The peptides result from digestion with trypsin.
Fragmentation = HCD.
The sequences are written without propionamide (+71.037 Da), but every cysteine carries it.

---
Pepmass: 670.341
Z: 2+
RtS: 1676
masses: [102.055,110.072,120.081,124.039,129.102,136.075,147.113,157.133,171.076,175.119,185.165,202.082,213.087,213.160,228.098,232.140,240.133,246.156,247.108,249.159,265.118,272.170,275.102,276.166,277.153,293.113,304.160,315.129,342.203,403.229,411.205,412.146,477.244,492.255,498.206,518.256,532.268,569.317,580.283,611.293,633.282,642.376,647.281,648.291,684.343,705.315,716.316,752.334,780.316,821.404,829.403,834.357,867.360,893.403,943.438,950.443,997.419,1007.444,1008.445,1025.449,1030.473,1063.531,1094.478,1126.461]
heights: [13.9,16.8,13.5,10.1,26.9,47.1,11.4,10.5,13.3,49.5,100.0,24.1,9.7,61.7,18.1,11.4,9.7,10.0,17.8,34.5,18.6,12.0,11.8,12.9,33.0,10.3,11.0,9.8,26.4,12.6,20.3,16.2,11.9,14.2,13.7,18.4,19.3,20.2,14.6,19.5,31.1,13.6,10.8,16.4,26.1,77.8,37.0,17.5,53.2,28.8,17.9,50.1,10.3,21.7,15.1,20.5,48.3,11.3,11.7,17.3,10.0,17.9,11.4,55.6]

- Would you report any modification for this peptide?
  None.

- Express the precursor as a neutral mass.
  1338.667 Da, which is the difference m/z − 1.00728 multiplied by 2.

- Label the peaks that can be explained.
  m/z 175.12: y1 +R
m/z 232.14: y2 +G
m/z 569.32: y5 +TVH
m/z 684.34: y6 +D
m/z 821.40: y7 +H
m/z 411.21: y7 2+
m/z 950.44: y8 +E
m/z 1063.53: y9 +L
m/z 532.27: y9 2+
m/z 277.15: b2 +YL
m/z 477.24: b8-H2O 2+
m/z 249.16: a2
m/z 102.06: Imm-E
m/z 110.07: Imm-H
m/z 136.08: Imm-Y

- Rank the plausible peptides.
  YLLEHDTVHGR (confidence 99%)

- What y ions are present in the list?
  y1, y2, y5, y6, y7, y8 and y9.

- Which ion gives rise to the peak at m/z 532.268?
  m/z 532.268, ion y9 2+, the last 9 residues (LEHDTVHGR), charge 2+.

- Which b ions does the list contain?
  b2.